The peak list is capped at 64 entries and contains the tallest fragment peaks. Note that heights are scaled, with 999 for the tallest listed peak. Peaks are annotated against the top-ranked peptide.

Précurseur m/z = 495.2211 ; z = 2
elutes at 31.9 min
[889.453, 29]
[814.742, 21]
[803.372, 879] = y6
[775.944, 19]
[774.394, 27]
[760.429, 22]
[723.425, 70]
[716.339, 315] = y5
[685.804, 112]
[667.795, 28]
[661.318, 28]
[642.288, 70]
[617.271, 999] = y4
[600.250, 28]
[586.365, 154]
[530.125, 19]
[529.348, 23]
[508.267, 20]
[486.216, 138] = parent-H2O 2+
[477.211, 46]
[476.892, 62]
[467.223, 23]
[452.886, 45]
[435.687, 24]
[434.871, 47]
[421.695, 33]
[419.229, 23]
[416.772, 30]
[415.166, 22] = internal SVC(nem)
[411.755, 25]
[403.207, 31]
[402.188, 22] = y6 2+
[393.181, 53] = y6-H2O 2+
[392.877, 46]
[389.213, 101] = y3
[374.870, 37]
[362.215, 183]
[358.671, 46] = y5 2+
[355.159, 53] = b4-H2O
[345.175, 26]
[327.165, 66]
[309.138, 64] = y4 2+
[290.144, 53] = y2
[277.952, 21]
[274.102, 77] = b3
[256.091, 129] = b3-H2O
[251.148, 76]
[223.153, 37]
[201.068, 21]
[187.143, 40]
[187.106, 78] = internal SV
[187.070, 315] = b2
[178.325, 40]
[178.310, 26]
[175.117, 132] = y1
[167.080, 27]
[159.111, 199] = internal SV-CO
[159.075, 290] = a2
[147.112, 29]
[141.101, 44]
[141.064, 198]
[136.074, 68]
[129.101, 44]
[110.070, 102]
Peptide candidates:
#1 GESVC(nem)VDR | 0.99
PTMs: N-ethylmaleimide on C5 | Elemental formula: C39H64N12O16S | Calculated mass: 988.4284 Da | Mass error: -0.8 ppm | Matched intensity: 64% | Cleavages seen: 6 of 7 | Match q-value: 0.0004 | Residues whose order the peaks leave open: G1-E2

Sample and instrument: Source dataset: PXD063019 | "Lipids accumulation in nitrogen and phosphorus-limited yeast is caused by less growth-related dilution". The study covers Yarrowia lipolytica and Rhodotorula toruloides. Sample details: strain: IFO0880; material: cells; method: label-free data-dependent acquisition, Orbitrap Fusion Lumos. Enzyme: trypsin. Dissociation method: HCD.